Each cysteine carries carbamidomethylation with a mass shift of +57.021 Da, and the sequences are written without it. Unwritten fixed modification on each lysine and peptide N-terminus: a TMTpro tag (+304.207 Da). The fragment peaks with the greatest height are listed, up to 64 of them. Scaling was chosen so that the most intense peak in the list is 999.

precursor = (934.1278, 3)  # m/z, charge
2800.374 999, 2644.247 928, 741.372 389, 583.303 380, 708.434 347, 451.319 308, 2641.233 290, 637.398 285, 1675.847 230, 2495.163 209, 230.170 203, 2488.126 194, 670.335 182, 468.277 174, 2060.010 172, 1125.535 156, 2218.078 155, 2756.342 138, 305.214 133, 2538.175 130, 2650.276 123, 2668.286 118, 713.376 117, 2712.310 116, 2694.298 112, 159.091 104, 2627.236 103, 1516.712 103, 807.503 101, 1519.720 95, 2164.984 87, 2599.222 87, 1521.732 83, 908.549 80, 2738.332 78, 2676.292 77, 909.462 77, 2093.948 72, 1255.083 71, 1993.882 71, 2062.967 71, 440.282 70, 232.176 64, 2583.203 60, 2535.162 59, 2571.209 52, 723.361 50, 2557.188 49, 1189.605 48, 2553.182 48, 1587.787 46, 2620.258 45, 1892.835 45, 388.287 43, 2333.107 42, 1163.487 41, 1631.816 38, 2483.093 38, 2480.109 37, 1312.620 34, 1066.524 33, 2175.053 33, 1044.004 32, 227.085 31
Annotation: none
Peptide: unassigned
Measured neutral mass: 2799.362 Da

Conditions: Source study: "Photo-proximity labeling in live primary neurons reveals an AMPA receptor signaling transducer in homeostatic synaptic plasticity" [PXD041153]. Sample from Rattus norvegicus. Photo-proximity labeling with antibody-conjugated flavin photocatalysts was used in live primary rat neurons to biotinylate and recover proteins near the GluA1 subunit of AMPA receptors. Enriched proteins were quantified by TMT multiplexed proteomics to find interactors, leading to a calcium sensor involved in homeostatic plasticity. Conditions of this sample: material: primary neurons. Digestion enzyme: trypsin. Data were collected on Orbitrap Exploris 480. Charge deconvolution was applied to those fragments whose charge was readable.